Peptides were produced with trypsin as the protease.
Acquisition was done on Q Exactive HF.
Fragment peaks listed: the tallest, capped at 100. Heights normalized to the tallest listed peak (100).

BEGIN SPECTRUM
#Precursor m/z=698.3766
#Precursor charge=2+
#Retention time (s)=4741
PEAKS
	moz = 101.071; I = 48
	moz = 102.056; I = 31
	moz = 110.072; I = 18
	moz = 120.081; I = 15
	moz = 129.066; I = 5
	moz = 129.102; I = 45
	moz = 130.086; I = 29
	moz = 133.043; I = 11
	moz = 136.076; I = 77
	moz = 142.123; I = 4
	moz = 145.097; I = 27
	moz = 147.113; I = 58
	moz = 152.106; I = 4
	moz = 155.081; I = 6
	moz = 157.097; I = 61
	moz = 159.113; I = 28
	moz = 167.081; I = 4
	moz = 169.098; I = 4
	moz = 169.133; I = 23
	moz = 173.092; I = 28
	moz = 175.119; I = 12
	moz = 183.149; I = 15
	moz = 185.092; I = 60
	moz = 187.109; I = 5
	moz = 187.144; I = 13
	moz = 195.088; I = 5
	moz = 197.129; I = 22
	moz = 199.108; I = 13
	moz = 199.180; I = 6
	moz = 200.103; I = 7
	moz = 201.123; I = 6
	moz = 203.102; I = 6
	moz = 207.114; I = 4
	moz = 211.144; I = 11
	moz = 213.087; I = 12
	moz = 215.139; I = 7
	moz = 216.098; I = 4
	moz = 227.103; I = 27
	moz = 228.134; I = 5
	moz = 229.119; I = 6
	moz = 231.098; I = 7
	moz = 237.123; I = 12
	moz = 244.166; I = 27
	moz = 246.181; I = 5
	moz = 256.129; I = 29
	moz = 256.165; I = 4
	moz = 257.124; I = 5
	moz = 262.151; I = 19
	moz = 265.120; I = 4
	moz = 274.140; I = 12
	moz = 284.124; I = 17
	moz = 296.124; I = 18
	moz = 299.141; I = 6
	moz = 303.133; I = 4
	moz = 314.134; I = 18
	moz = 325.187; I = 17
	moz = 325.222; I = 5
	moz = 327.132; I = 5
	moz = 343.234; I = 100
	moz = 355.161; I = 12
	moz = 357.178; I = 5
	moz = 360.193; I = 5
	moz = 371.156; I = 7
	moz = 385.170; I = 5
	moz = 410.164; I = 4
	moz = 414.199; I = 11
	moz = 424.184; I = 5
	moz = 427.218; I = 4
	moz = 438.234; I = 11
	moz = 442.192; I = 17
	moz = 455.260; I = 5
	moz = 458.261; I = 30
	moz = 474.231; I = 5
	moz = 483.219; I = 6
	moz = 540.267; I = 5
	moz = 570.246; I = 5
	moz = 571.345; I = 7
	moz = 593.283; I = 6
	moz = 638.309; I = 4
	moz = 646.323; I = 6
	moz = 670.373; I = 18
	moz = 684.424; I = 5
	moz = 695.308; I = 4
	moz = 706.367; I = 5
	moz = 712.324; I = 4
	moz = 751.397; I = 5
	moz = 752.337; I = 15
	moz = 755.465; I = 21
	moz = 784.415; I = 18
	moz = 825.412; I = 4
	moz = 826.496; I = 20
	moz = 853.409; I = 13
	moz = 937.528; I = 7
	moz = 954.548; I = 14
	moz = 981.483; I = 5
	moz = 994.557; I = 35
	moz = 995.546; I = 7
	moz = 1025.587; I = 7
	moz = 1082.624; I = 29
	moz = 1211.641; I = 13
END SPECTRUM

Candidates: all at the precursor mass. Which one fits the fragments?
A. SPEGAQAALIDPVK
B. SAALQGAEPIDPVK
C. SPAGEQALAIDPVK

Option: A; peptide: SPEGAQAALIDPVK. Tally of matched b and y ions: 18 for A, 6 for B and 14 for C.

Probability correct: 99%
Fragment matches:
- y3, 343.23
- a2, 157.10
- b2, 185.09
- y1, 147.11
- immonium Q, 101.07
- y1-H2O, 129.10
- immonium E, 102.06
- y4, 458.26
- y11, 1082.62
- y1-NH3, 130.09
- y7, 755.47
- y8, 826.50
- b3, 314.13
- b3-H2O, 296.12
- int. PEG, 284.12
- b5, 442.19
- y9, 954.55
- int. PEGA, 355.16
- a5, 414.20
- y9-NH3, 937.53
- y5, 571.35
- y10, 1025.59
- b4, 371.16
- int. PEGAQ, 483.22
- y6, 684.42
- y2, 246.18
- y3-H2O, 325.22
- b5-H2O, 424.18
- int. GAQ, 257.12
- b6, 570.25
- b2-H2O, 167.08
- b8, 712.32
- b8-NH3, 695.31
- b9, 825.41
- int. AAL, 256.17